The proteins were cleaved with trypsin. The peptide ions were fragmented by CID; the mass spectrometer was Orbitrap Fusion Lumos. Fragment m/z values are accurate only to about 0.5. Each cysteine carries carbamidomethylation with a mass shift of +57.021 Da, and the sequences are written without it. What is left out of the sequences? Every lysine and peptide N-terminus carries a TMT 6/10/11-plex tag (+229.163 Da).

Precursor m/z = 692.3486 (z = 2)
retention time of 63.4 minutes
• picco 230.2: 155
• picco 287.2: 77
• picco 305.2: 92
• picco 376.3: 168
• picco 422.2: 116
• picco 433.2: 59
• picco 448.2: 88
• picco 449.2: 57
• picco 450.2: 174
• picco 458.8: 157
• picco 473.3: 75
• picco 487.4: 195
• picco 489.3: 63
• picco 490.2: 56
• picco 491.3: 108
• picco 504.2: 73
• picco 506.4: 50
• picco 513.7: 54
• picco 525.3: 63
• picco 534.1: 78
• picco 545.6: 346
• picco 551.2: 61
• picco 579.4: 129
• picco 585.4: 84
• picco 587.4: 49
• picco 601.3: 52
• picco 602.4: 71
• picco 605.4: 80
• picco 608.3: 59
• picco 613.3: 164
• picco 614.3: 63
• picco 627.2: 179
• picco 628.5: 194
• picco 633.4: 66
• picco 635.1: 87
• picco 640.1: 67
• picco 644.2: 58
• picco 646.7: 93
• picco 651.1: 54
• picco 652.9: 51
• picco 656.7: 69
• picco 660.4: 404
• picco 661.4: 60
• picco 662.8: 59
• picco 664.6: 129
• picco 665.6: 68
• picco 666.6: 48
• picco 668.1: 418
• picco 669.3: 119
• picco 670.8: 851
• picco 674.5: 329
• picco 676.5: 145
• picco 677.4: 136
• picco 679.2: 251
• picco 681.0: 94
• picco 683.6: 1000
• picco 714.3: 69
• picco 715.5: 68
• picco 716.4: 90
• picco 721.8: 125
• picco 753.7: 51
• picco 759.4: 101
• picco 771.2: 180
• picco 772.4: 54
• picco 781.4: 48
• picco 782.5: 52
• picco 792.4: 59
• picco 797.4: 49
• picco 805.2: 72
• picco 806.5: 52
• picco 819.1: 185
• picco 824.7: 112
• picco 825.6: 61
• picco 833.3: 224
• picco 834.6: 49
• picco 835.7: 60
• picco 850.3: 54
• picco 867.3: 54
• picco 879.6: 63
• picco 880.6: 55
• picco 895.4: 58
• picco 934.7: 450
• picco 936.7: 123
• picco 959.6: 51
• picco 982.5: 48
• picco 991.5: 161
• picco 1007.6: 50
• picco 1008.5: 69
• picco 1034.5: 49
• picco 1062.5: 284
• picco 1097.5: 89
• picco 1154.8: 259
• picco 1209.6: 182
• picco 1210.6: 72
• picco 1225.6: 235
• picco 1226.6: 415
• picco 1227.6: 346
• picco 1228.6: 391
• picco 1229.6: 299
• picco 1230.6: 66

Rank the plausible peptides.
GYYGYTGAFR, probability 0.99

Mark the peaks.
{"y5": 551.2, "y6": 714.3, "y7": 771.2, "y9": 1097.5, "b1": 287.2, "b3": 613.3, "b5": 833.3, "b7": 991.5, "b8": 1062.5, "b9": 1209.6, "y3-NH3": 376.3, "a2": 422.2, "a3": 585.4, "y4 or b2": 450.2, "y8 or b6": 934.7, "precursor-H2O++": 683.6, "b3 isotope": 614.3, "y7 isotope": 772.4, "b9 isotope": 1210.6}